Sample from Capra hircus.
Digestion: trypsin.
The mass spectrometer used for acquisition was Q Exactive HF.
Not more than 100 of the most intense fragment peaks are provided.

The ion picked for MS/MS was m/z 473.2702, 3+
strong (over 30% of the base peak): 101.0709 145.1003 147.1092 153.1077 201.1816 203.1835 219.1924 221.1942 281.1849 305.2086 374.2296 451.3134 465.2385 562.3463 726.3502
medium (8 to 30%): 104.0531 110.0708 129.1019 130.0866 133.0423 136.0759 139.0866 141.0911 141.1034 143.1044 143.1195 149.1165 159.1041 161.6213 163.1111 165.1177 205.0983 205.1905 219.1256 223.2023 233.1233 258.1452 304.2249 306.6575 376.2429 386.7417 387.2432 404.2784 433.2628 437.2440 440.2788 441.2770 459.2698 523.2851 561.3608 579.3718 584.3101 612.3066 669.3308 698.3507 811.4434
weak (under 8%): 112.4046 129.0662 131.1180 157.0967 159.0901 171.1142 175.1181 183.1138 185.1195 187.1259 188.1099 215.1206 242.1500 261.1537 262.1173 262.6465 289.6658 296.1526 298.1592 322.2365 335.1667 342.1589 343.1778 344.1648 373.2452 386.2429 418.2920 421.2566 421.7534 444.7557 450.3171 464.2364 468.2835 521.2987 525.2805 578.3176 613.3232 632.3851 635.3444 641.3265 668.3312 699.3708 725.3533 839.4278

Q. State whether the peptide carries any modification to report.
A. Yes. The peptide carries the following: an iTRAQ 8-plex tag on the N-terminus, carbamidomethylation on C1 and an iTRAQ 8-plex tag on K7.

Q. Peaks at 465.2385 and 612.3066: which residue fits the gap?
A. A difference of 147.0681 is observed; it matches phenylalanine (F), residue mass 147.0684.

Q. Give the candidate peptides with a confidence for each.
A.
- [iTRAQ8plex]-C[Carbamidomethyl]FGGLQK[iTRAQ8plex] (secure)

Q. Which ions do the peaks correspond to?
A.
451.3134	y1 +K[iTRAQ8plex]
579.3718	y2 +Q
465.2385	b1 +[iTRAQ8plex]-C[Carbamidomethyl]
612.3066	b2 +F
669.3308	b3 +G
726.3502	b4 +G
839.4278	b5 +L
561.3608	y2-H2O
562.3463	y2-NH3
437.2440	a1
584.3101	a2
641.3265	a3
698.3507	a4
262.1173	FGG internal
101.0709	immonium Q
133.0423	immonium C(cam)
305.2086	tag ion

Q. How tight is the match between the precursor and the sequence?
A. Calculated m/z 473.2742 implies an error of -8.5 ppm.

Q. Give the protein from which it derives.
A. S-formylglutathione hydrolase (ESD, A0A452FIG7), residues 11 to 17 (not unique: other genes encoding it, 2).

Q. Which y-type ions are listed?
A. y1 and y2.